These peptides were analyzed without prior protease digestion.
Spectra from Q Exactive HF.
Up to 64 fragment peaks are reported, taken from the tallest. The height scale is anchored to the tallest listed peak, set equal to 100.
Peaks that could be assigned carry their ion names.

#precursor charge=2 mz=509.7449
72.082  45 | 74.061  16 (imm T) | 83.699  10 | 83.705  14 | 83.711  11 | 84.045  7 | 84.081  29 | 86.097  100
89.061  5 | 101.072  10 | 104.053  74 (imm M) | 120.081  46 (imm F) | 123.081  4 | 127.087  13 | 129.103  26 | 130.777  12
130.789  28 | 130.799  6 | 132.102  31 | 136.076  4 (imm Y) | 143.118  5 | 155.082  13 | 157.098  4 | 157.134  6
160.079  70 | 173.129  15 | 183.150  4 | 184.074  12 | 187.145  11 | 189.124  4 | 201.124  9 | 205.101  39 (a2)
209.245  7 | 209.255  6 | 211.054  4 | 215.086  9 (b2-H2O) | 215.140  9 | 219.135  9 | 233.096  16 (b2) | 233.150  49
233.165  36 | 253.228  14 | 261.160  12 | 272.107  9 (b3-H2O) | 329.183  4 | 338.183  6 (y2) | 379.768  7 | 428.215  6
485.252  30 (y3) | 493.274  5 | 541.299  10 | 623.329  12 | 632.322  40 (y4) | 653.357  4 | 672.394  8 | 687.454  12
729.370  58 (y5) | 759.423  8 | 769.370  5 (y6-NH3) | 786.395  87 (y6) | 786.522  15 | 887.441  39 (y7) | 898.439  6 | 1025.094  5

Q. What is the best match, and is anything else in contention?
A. MTGPFFRY
P(correct): 99%
Other candidates: none in contention

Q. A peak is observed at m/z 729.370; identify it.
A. m/z 729.370 represents y5, namely the last 5 residues (PFFRY), charge 1+.